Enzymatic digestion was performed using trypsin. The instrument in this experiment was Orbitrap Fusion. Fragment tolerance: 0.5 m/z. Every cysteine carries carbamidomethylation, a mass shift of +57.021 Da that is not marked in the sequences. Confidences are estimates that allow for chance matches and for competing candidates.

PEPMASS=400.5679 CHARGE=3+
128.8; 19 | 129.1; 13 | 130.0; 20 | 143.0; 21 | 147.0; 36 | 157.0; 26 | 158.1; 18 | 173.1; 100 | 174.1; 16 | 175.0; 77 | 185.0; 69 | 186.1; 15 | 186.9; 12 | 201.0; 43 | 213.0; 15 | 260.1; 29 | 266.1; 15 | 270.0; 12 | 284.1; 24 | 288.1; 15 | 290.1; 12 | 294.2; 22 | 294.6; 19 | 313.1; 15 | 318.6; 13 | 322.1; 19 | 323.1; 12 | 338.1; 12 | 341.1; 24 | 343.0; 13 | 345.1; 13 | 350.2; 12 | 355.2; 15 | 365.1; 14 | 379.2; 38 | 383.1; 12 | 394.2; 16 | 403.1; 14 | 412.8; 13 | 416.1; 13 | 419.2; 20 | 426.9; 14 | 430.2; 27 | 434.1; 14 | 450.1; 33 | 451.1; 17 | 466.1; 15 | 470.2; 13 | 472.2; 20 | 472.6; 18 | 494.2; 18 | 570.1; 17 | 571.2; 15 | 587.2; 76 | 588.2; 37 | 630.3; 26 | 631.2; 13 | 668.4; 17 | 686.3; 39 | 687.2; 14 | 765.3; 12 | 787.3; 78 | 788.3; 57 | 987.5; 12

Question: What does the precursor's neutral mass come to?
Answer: With 1.00728 as the proton mass, (m/z − 1.00728) × 3 = 1198.682 Da.

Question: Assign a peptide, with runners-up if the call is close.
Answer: LVSITVHQFR [99%]

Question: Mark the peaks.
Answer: 787.3 y6, 175.0 y1, 587.2 y4, 185.0 a2, 686.3 y5, 588.2 y4 M+1, 450.1 y3, 157.0 y1-H2O, 294.2 y4++, 322.1 y2, 494.2 y8++, 394.2 y6++, 213.0 b2, 687.2 y5 M+1, 987.5 y8

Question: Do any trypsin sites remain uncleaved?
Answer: Missed cleavages: none.

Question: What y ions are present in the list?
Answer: y1, y2, y3, y4, y5, y6 and y8.

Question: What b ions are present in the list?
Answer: b2.

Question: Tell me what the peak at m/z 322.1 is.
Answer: m/z 322.1 is due to y2, that is, the last 2 residues (FR), charge 1+.